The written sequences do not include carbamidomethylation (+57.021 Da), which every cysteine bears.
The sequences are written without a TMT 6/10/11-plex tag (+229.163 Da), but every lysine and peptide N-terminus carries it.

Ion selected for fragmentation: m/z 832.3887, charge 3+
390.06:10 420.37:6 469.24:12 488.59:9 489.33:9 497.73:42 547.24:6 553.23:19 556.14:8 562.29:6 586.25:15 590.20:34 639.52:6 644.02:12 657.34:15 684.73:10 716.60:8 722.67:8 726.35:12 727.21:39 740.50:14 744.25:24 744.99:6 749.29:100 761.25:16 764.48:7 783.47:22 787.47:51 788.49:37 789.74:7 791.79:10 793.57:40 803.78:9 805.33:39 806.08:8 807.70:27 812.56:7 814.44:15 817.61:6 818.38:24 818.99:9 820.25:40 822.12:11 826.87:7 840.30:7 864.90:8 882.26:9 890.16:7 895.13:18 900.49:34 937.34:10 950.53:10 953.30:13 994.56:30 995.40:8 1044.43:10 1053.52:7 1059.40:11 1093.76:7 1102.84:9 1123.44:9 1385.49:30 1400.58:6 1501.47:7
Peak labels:
mz,ion
390.06,y3+
469.24,y8++
497.73,y9++
553.23,y10-H2O++
556.14,b10-H3PO4++
562.29,y10++
586.25,b4+
590.20,y5+
644.02,y11++
657.34,b5+
726.35,b6-H2O+
727.21,y6+
740.50,y13-H2O++
744.25,b6+
749.29,y13++
814.44,b7-NH3+
840.30,y7+
900.49,b8-H3PO4+
937.34,y8+
953.30,b16++
994.56,y9+
995.40,y9+ M+1
1044.43,b18-H2O++
1053.52,b18++
1123.44,y10+
1400.58,y12+
1501.47,b12+
Suggested sequence: NGGQASSS[Phospho]PNYEGPLHSLQSR - 90%; alternatively NGGQASS[Phospho]SPNYEGPLHSLQSR - 5%
Localization is not certain.
Modified residues: phosphorylation on S8; Precursor mass error: +0.1 ppm; Matched intensity: 48%; Taxon: Homo sapiens; Precursor neutral mass: 2494.144 Da

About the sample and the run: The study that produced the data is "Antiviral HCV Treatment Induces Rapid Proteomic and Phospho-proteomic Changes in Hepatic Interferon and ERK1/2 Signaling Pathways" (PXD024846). Source species: Homo sapiens. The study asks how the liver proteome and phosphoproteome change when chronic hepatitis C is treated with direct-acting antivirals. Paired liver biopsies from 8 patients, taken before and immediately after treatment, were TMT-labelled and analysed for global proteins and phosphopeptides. Sample conditions: material: liver biopsy; clinical group: chronic hepatitis C virus infection; treatment: before and after direct-acting antiviral therapy mixed in TMT plex. The peptides were measured on Orbitrap Fusion. Fragment masses are of low resolution, good to about 0.5 m/z.